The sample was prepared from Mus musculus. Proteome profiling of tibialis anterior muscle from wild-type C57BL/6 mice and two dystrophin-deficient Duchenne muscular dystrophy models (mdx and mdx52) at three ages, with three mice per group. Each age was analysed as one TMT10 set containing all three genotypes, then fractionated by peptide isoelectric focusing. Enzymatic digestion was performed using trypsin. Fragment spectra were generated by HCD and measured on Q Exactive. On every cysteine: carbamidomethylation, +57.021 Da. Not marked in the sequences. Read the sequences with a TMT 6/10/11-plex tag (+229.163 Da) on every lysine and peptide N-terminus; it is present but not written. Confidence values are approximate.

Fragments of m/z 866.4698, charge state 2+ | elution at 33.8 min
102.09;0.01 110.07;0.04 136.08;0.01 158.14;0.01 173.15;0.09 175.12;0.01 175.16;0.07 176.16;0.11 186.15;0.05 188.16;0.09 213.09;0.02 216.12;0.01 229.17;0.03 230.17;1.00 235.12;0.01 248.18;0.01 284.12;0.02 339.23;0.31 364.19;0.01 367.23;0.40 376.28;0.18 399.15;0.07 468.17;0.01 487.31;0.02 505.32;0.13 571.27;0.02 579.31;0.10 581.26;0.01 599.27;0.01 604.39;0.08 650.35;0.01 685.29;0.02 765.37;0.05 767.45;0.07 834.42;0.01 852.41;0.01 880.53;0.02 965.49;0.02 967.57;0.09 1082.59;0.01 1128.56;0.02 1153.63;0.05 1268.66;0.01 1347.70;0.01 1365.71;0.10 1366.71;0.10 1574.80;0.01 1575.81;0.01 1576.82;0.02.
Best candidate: HPDADSLYVEK (almost certain, 99%)
Mods: only the fixed ones | Calculated mass: 1730.9245 Da | Cleavages seen: 10 of 10 | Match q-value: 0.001 | Neutral mass: 1730.925 Da | Order not fixed by the main ion series: none
Peak assignments: immonium H 110.07, immonium Y 136.08, internal PD 213.09, tag ion 230.17, internal PDA 284.12, a1 339.23, internal SLY 364.19, b1 367.23, y1 376.28, internal PDAD 399.15, y2-H2O 487.31, y2 505.32, b3 579.31, internal PDADSL 599.27, y3 604.39, b4 650.35, b5 765.37, y4 767.45, b6 852.41, y5 880.53, b7 965.49, y6 967.57, y7 1082.59, b8 1128.56, y8 1153.63, y9 1268.66, y10-H2O 1347.70, y10 1365.71, y10 13C 1366.71